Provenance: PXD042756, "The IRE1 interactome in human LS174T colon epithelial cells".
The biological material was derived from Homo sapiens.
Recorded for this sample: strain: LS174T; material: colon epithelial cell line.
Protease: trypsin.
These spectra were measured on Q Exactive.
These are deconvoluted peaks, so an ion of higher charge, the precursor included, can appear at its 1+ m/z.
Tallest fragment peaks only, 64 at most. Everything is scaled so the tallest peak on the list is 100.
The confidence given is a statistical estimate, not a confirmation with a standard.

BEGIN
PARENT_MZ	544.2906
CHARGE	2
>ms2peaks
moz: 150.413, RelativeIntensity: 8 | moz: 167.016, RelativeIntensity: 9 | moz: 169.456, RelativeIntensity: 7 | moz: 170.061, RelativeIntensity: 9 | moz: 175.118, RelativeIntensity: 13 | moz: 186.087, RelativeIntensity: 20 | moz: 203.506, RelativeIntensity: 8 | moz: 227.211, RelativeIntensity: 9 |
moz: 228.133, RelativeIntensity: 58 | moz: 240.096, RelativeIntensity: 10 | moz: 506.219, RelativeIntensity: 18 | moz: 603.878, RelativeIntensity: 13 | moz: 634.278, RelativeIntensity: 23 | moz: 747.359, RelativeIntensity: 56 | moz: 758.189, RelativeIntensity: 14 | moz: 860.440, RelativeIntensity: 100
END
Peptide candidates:
1. VQLLQESDR	secure
PTMs: none | Monoisotopic mass: 1086.5669 Da | Precursor error: -0.3 ppm | Intensity explained: 72% | Bond coverage: 5 of 8 | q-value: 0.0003 | Protein match: Serine/threonine-protein kinase/endoribonuclease IRE2 (ERN2, Q76MJ5) | Location: 562-570 | Species: Homo sapiens | Specificity: one end was not made by the enzyme | Order taken from the database: V1-Q2, E6-D8
Interpreted peaks: y1 175.118 | y4 506.219 | y5 634.278 | y6 747.359 | y7 860.440 | b2 228.133